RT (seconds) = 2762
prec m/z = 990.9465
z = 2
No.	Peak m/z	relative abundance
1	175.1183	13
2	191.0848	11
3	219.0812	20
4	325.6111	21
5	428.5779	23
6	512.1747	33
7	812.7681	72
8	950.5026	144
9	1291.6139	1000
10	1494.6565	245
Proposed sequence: M[Oxidation]AADGVEPDEFTEEVVAR
Reliability: 60%
Lower-ranked matches: something unlisted (confidence 40%)
Peak identities:
y1: 175.1183
a2: 191.0848
b2: 219.0812
y8: 950.5026
y11: 1291.6139

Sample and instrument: The specimen is from Chlamydomonas reinhardtii. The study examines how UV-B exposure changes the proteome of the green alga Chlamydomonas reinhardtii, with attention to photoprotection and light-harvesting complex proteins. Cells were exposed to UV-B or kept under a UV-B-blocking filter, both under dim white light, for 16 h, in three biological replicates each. Conditions of this sample: material: cells, membrane-enriched pellet; treatment: control (UV-B blocked); time: 16 h; medium: High Salt Medium. The digest was prepared with trypsin. Instrument used: Q Exactive HF.